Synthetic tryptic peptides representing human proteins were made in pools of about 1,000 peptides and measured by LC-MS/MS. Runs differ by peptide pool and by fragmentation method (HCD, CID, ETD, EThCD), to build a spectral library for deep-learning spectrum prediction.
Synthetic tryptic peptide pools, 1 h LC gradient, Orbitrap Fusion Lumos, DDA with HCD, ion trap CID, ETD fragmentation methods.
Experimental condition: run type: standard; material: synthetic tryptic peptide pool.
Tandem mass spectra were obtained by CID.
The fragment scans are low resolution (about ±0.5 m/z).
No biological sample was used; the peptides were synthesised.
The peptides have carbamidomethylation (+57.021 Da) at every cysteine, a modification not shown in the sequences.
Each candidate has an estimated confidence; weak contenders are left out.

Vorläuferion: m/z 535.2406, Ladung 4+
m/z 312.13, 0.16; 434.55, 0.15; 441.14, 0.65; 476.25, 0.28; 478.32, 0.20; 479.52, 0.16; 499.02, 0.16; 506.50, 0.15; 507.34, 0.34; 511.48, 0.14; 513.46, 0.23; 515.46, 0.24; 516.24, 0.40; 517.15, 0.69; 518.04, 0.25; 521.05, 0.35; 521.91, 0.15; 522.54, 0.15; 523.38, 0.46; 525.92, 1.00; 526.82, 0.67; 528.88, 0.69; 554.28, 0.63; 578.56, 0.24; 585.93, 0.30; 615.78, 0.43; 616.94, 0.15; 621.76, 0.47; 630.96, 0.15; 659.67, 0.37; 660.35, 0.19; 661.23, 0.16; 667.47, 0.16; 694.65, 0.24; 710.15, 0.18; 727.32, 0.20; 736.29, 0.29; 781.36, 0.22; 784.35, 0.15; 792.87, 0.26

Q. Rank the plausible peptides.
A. CDECGKAFSQSSNLIEHR 99%

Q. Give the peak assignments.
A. y2 312.13, y3 441.14, y8++ 478.32, y13+++ 506.50, y4 554.28, y10++ 585.93, y16+++ 621.76, y11++ 659.67, y5 667.47, y12++ 694.65, b13-H2O++ 727.32, b13++ 736.29, y6 781.36, b14++ 792.87

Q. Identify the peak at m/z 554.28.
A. Ion: y4. m/z: 554.28. Corresponds to the last 4 residues (IEHR), charge 1+.

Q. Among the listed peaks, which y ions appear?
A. y2, y3, y4, y5, y6, y8, y10, y11, y12, y13 and y16.

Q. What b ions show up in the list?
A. b13 and b14.